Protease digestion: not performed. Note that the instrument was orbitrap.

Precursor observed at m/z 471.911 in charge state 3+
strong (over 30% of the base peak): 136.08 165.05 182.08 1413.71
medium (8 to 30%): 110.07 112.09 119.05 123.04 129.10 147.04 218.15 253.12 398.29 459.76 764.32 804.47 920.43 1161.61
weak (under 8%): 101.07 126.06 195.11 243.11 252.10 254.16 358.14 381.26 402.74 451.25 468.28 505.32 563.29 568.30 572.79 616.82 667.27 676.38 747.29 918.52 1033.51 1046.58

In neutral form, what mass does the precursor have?
Using (m/z − 1.00728) × 3, the mass is 1412.711 Da.

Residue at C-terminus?
Tyrosine, written Y.

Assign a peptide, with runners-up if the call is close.
KLRPPPDNQDAY, very strong

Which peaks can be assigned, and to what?
136.08 (imm. Y), 182.08 (y1), 1413.71 (precursor), 398.29 (b3), 1161.61 (b10), 804.47 (b7), 459.76 (b8^2), 253.12 (y2), 112.09 (imm. R-NH3), 667.27 (int(PPDNQD)), 572.79 (b10-NH3^2), 918.52 (b8), 1046.58 (b9), 101.07 (imm. Q), 402.74 (b7^2), 451.25 (b8-NH3^2), 243.11 (int(NQ)), 616.82 (b11^2), 195.11 (int(PP)), 381.26 (b3-NH3), 254.16 (int(RP))

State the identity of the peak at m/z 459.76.
m/z 459.76 is b8^2: the first 8 residues (KLRPPPDN), charge 2+.

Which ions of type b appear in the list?
b3, b7, b8, b9, b10 and b11.

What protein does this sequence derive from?
Transcription initiation factor TFIID subunit 6 (TAF6, P49848), residues 437 to 448.

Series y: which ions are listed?
y1 and y2.